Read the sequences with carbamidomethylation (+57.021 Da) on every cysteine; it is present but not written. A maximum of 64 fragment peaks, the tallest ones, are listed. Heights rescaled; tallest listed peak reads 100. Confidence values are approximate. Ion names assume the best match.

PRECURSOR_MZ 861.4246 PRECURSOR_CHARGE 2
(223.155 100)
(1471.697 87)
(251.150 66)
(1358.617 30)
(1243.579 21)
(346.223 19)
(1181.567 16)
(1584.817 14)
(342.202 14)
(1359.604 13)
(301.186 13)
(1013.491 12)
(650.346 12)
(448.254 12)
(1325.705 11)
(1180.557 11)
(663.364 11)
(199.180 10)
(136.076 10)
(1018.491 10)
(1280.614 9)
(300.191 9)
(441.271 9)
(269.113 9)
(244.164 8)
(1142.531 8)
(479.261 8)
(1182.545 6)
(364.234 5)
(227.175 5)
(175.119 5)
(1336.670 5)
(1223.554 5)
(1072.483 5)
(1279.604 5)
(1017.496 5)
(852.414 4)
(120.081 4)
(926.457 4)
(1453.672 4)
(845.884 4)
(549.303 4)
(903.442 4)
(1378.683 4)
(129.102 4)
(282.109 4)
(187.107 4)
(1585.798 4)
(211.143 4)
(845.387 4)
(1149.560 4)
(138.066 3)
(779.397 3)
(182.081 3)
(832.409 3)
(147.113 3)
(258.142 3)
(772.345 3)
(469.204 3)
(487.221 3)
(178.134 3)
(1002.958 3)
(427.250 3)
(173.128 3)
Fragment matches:
120.081  immonium F
129.102  y1-H2O
147.113  y1
199.180  internal IL-CO
223.155  a2
227.175  internal IL
244.164  y2
251.150  b2
301.186  y3
342.202  internal ILD
346.223  b3-H2O
364.234  b3
448.254  y4
479.261  b4
549.303  y5
650.346  y6
779.397  y7
852.414  p-H2O²⁺
926.457  y8
1013.491  y9
1072.483  b9
1142.531  y10
1243.579  y11
1358.617  y12
1453.672  y13-H2O
1471.697  y13
Rank 1: HILDTESFETTFGPK (99%)
PTMs: none; Elemental formula: C78H116N18O26; Intensity explained: 67%; Cleavages seen: 13 of 14; Residues the ladder does not order: H1-I2

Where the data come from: The sample derives from Homo sapiens. Sample details: run type: fraction series; strain: Hep3B; material: cells; health: hepatocellular carcinoma; method: Q Exactive, data-dependent LC-MS/MS; fraction: fraction 7. Frag. method: HCD.